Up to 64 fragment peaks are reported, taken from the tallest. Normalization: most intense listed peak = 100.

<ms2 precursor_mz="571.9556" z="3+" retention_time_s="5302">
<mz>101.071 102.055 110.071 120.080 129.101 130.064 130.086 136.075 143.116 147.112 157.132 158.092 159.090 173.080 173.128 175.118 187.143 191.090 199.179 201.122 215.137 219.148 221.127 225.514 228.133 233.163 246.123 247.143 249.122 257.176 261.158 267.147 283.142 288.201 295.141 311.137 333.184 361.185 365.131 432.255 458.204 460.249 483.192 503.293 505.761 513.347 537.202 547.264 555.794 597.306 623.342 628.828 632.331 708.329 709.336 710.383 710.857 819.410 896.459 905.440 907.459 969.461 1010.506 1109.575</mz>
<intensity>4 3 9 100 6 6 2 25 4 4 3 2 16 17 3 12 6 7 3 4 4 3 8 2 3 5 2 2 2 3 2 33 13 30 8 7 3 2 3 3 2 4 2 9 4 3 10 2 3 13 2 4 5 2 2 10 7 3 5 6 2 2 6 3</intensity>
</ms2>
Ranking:
1. FFYFVNWLHGDIR	secure
PTMs: none | Chemical formula: C86H112N20O18 | Monoisotopic mass: 1712.8463 Da | Explained intensity: 65% | Cleavages seen: 10 of 12 | Precursor neutral mass: 1712.845 Da
Fragment matches:
120.080: imm. F
267.147: a2+
288.201: y2+
136.075: imm. Y
159.090: imm. W
283.142: int(FY-CO)
597.306: y5+
175.118: y1+
710.383: y6+
110.071: imm. H
295.141: b2+
311.137: int(FY)
1010.506: y8+
896.459: y7+
628.828: y10++
460.249: y4+
505.761: y8++
1109.575: y9+
219.148: int(FV-CO)
547.264: int(FVNW)
247.143: int(FV)
458.204: b3+
158.092: y1-NH3+
361.185: int(FVN)

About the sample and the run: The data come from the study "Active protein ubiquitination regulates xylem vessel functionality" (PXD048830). The sample analysed here came from Arabidopsis thaliana. Sample conditions: material: seedling; treatment: dexamethasone (DEX); dose: 10 uM; time: 6 h; medium: Murashige and Skoog medium; extract: ubiquitin remnant (K-ε-GG) peptide immunoprecipitation. Proteins were digested with trypsin. The instrument was Q Exactive Plus, and the fragmentation method was HCD.